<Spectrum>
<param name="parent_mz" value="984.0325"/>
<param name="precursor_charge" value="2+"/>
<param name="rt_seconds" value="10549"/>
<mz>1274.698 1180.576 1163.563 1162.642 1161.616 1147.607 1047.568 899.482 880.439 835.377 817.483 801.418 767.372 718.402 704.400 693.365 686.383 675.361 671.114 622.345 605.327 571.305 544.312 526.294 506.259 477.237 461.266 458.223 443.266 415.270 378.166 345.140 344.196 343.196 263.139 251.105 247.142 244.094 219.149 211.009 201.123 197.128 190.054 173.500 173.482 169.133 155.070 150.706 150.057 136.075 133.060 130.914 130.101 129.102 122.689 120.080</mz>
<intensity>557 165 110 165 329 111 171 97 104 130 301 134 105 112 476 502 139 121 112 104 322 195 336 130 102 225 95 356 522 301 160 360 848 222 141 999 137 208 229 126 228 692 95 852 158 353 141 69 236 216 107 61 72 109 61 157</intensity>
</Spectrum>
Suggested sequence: VKDVYVITDQIPVFVTM - 99%
PTMs: none | Calculated monoisotopic mass: 1966.0485 Da | Mass error: +1.0 ppm | Bond coverage: 9 of 16 | From protein: Transmembrane glycoprotein NMB (Gpnmb, Q99P91) | Species: Mus musculus | Measured neutral mass: 1966.050 Da | Termini: one end was not made by the enzyme
Fragment annotation:
- 120.080: imm F
- 136.075: imm Y
- 150.057: y1
- 251.105: y2
- 343.196: b3
- 344.196: int(PVF)
- 345.140: int(TDQ)
- 378.166: int(DVY)
- 443.266: int(PVFV)
- 458.223: int(ITDQ)
- 477.237: int(DVYV)
- 506.259: int(KDVY)
- 544.312: int(PVFVT)
- 605.327: b5
- 675.361: y6-H2O
- 686.383: b12(2+)
- 693.365: y6
- 704.400: b6
- 817.483: b7
- 1161.616: b10
- 1274.698: b11

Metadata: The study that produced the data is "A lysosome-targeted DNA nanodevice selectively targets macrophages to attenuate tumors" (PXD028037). Organism: Mus musculus. For digestion, trypsin was used. Fragmentation was carried out by HCD, with Orbitrap Fusion Lumos as the instrument.